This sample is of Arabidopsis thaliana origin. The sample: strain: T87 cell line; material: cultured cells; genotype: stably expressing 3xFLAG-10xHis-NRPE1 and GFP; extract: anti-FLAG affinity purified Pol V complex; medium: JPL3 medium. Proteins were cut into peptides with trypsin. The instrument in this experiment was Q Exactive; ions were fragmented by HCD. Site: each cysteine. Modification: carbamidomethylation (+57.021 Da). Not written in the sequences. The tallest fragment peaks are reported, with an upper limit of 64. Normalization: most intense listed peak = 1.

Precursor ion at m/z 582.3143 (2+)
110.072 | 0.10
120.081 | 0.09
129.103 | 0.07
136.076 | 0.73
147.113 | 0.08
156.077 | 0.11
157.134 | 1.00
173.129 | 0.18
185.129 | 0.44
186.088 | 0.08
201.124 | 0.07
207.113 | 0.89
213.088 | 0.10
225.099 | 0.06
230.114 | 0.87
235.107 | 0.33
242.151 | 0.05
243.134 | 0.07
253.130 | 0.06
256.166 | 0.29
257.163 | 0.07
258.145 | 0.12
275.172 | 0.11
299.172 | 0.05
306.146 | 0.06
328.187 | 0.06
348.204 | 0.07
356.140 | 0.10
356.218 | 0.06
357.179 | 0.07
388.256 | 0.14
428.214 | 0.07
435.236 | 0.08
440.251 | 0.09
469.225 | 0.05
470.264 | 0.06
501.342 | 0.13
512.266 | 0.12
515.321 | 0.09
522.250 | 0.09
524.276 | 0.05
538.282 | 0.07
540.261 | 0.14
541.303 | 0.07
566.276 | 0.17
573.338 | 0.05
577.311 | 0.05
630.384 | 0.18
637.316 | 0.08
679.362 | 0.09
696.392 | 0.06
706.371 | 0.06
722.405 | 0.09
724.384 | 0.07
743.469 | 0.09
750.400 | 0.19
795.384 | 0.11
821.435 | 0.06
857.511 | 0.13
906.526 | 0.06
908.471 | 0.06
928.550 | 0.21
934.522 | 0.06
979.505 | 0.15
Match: AIAIMSHPIPN [90%]
Molecular formula: C52H86N14O14S; Precursor mass error: -2.4 ppm; Explained intensity: 41%; Bonds covered: 7 of 10; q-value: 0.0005; Order taken from the database: A1-I2, M5-S6, P10-N11
Marked peaks: y2 at 230.114, y4 at 440.251, y5 at 577.311, y7 at 795.384, y8 at 908.471, y9 at 979.505, b2 at 185.129, b3 at 256.166, b7 at 724.384, b8 at 821.435, b9 at 934.522, y2-NH3 at 213.088, y10-NH3 2+ at 538.282, b7-H2O at 706.371, a2 at 157.134, a7 at 696.392, a9 at 906.526, internal HPI at 348.204, internal MSH at 356.140, internal SHPI at 435.236, internal IMSH at 469.225, immonium H at 110.072